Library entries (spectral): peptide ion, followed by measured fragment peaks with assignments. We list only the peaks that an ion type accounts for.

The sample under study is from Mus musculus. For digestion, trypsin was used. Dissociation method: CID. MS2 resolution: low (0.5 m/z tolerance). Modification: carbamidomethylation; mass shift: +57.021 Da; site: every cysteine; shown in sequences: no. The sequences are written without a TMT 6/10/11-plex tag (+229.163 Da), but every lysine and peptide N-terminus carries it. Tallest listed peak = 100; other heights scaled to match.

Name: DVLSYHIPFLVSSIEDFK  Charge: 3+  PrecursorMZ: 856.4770
376.3; 22 <y(1)+>
472.9; 77 <b(6)++>
523.2; 23 <y(2)+>
529.5; 68 <b(7)++>
638.2; 26 <y(3)+>
651.4; 21 <b(9)++>
708.1; 45 <b(10)++>
756.1; 100 <y(11)++>
767.2; 51 <y(4)+>
800.7; 22 <b(12)++>
807.2; 21 <b(5)+>
844.9; 25 <b(13)++>
880.3; 29 <y(5)+>
881.3; 20 <y(5)+ 13C>
944.3; 16 <b(6)+>
966.0; 46 <b(15)++>
1023.4; 44 <b(16)++>
1054.3; 30 <y(7)+>
1057.5; 61 <b(7)+>
1058.4; 36 <b(7)+ 13C>
1096.6; 34 <b(17)++>
1153.4; 18 <y(8)+>
1510.6; 32 <y(11)+>
Confidence: 99%

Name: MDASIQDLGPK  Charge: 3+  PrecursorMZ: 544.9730
237.2; 9 <y(2)++>
359.2; 3 <y(1)-NH3+>
376.3; 2 <y(1)+>
438.3; 3 <b(6)++>
473.3; 53 <y(2)+>
474.4; 4 <y(2)+ 13C>
486.8; 3 <b(7)-H2O++>
495.7; 17 <b(7)++>
529.1; 2 <b(3)-H2O+>
530.2; 36 <y(3)+>
531.3; 6 <y(3)+ 13C>
538.9; 4 <prec-H2O+++>
552.4; 13 <b(8)++>
571.9; 4 <b(9)-H2O++>
580.8; 100 <b(9)++>
634.1; 2 <b(4)+>
747.1; 6 <b(5)+>
990.2; 8 <b(7)+>
991.3; 2 <b(7)+ 13C>
1160.4; 3 <b(9)+>
Confidence: 99%

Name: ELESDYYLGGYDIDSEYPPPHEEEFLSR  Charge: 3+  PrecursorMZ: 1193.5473
523.8; 11 <y(8)++>
572.3; 9 <y(9)++>
621.0; 17 <y(10)++>
669.5; 100 <y(11)++>
750.9; 15 <y(12)++>
803.3; 17 <b(5)+>
858.6; 12 <y(14)++>
909.4; 10 <y(7)+>
966.3; 11 <b(6)+>
967.4; 8 <b(6)+ 13C>
973.0; 10 <y(16)++>
1129.4; 17 <b(7)+>
1130.4; 12 <b(7)+ 13C>
1143.5; 10 <y(9)+>
1169.2; 17 <y(20)++>
1240.6; 29 <y(10)+>
1242.4; 26 <b(8)+>
1243.3; 24 <b(8)+ 13C>
1336.0; 9 <b(21)++>
1337.6; 64 <y(11)+>
1338.7; 34 <y(11)+ 13C>
1356.3; 8 <b(10)+>
1388.9; 18 <y(23)++>
1500.7; 11 <y(12)+>
1519.6; 10 <b(11)+>
1634.5; 12 <b(12)+>
1635.5; 9 <b(12)+ 13C>
1862.7; 13 <b(14)+>
1863.6; 18 <b(14)+ 13C>
Confidence: 99%